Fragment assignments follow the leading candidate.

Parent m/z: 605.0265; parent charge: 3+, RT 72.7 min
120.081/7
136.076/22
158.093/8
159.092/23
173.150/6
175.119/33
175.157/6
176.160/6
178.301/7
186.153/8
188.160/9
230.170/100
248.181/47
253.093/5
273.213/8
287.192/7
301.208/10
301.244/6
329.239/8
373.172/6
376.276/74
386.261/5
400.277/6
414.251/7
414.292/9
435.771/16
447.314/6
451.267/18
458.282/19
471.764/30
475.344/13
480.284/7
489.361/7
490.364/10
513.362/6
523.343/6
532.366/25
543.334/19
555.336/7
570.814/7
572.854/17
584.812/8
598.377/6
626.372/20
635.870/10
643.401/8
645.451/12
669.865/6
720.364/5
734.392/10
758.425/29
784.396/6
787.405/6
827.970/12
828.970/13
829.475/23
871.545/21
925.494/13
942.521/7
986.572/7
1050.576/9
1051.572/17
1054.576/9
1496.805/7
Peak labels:
m/z 230.17: cleaved tag
m/z 273.21: a1+
m/z 301.21: b1+
m/z 376.28: y1+
m/z 414.25: b5++
m/z 414.29: b2+
m/z 471.76: b6++
m/z 475.34: y2+
m/z 532.37: y3+
m/z 543.33: b3+
m/z 584.81: b8++
m/z 635.87: y9++
m/z 645.45: y4+
m/z 669.87: b10++
m/z 871.55: y6+
m/z 925.49: b6-NH3+
m/z 942.52: b6+
m/z 986.57: y7+
Best match: [TMT6plex]-ALEQRDPELGVK[TMT6plex] [99%]
Mods: a TMT 6/10/11-plex tag on the N-terminus and a TMT 6/10/11-plex tag on K12
Calculated mass: 1812.0511 Da
Error: +3.6 ppm
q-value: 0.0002
Peptide ends: one end was not made by the enzyme

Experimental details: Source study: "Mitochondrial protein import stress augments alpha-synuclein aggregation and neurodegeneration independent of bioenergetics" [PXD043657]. Derived from Mus musculus. Recorded for this sample: material: spinal cord, Triton X-100 insoluble fraction; extract: 0.5% Triton X-100 insoluble fraction. Digested with trypsin. Measured on Orbitrap Fusion Lumos.